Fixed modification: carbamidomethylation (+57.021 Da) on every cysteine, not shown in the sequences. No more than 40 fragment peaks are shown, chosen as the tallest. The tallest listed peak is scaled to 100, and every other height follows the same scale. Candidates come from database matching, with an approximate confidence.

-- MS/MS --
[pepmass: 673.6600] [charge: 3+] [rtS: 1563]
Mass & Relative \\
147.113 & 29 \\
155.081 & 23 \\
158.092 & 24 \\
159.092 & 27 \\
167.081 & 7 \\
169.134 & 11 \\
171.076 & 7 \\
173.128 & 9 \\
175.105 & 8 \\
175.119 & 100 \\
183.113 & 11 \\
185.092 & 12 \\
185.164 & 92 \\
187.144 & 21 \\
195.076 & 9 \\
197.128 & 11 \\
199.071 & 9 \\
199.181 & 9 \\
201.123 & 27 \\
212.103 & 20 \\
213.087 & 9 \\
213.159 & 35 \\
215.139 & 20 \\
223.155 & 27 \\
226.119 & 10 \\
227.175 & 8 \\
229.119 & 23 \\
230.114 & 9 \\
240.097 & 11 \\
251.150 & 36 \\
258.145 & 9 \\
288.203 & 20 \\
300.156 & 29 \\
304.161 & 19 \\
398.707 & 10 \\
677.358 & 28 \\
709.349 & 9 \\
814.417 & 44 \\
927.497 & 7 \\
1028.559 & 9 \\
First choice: VIEQN[Deamidated]GDSFTIHTNSSLR (favoured) or VIEQ[Deamidated]NGDSFTIHTNSSLR (outside chance)
The site of the modification is ambiguous.
Protein: Retinoid-binding protein 7 (RBP7, Q96R05) | Residues: 42-59 | Taxon: Homo sapiens | Measured neutral mass: 2017.958 Da
Ions assigned under the best match:
158.092: y1-17
173.128: internal SL-28
175.119: y1
183.113: internal SL-18
185.164: a2
187.144: internal TI-28
197.128: internal TI-18
201.123: internal SL
213.159: b2
215.139: internal TI
223.155: internal IH-28
251.150: internal IH
288.203: y2
398.707: y7-18^2
677.358: y6
814.417: y7
927.497: y8
1028.559: y9

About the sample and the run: Material from Homo sapiens was analysed. Peptides were produced with trypsin as the protease. Note that fragmentation was by HCD.